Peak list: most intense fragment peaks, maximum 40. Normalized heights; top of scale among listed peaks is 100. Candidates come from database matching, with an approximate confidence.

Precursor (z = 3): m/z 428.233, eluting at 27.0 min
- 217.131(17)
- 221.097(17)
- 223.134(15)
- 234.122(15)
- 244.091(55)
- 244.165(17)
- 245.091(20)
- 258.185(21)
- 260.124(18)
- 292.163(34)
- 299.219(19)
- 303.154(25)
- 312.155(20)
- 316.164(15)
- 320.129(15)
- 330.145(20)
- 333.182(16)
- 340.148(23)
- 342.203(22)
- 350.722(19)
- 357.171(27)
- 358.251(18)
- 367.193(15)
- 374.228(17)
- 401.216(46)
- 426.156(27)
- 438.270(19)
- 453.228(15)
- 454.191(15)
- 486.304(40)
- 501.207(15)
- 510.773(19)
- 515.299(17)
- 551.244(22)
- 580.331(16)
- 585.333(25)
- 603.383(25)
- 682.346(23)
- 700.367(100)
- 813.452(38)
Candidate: LDQLIDFYKK (prob. 90%)
Modified residues: none | Formula: C61H95N13O17 | Theoretical neutral mass: 1281.6969 Da | Share of listed intensity explained: 32% | Bond coverage: 5 of 9 | Protein match: Phosphatidylinositol 3,4,5-trisphosphate 5-phosphatase 1 (Inpp5d, Q9ES52) | Residues: 82-91 | Neutral mass: 1281.677 Da | Residues whose order the peaks leave open: L1-Q3, Y8-K10
Explained peaks: {"y5": 700.367, "y6": 813.452, "b3": 357.171, "y4": 585.333, "y5-H2O": 682.346, "b3-NH3": 340.148, "internal LID": 342.203, "y2-NH3": 258.185, "y3": 438.270, "b4-NH3": 453.228}

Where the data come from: The analysed material came from Mus musculus. Experimental condition: material: spleen macrophages; health: beta-thalassemia; genotype: Hbbth3/+ (heterozygous beta1/beta2 globin deletion). Protein cleavage by trypsin. Acquisition was done on timsTOF Pro 2.